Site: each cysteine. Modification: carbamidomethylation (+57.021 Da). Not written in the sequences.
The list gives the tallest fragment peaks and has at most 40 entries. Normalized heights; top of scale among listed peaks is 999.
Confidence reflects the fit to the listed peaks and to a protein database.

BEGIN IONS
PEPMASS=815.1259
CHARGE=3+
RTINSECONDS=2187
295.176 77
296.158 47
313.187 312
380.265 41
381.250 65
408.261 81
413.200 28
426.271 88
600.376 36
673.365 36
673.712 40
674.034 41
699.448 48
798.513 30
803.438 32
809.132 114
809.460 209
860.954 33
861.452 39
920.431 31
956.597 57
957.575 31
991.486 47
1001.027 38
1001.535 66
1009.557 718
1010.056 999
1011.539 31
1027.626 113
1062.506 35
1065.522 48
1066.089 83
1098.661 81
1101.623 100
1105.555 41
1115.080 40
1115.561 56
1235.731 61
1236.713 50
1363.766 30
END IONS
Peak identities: [(600.376, "y5"), (699.448, "y6 +V"), (798.513, "y7 +V"), (956.597, "y9 +SA"), (1027.626, "y10 +A"), (1098.661, "y11 +A"), (1235.731, "y12 +H"), (1363.766, "y13 +Q"), (860.954, "y16 2+ +DLE"), (1009.557, "y19 2+ +PTV"), (1066.089, "y20 2+ +I"), (1101.623, "y21 2+ +A"), (313.187, "b3 +QLA"), (426.271, "b4 +I"), (673.365, "b12 2+"), (1001.027, "y19-NH3 2+"), (295.176, "b3-H2O"), (296.158, "b3-NH3"), (408.261, "b4-H2O"), (809.132, "precursor-H2O 3+"), (809.460, "precursor-NH3 3+"), (413.200, "PTVD internal"), (861.452, "y16 2+ iso1"), (1001.535, "y19-NH3 2+ iso1"), (1010.056, "y19 2+ iso1")]
Match: QLAIPTVDLEQHAASAVVLQALR
Assignment confidence: 0.99
Modified residues: none
Formula: C108H183N31O33
Calculated monoisotopic mass: 2442.3595 Da
Bonds covered: 12 of 22
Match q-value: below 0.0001
From protein: General secretory system II protein E, N-terminal domain protein (MXAN_3836, Q1D5Q5)
Neutral mass: 2442.356 Da
Residues whose order the peaks leave open: Q1-L2, P5-V7, D8-E10, S15-A16, L19-R23

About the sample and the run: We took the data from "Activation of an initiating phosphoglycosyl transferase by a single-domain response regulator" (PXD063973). The material is from Myxococcus xanthus DK 1622. Conditions of this sample: strain: DK1622 background; material: cells. The proteins underwent trypsin digestion. These are HCD spectra acquired on Orbitrap Exploris 480.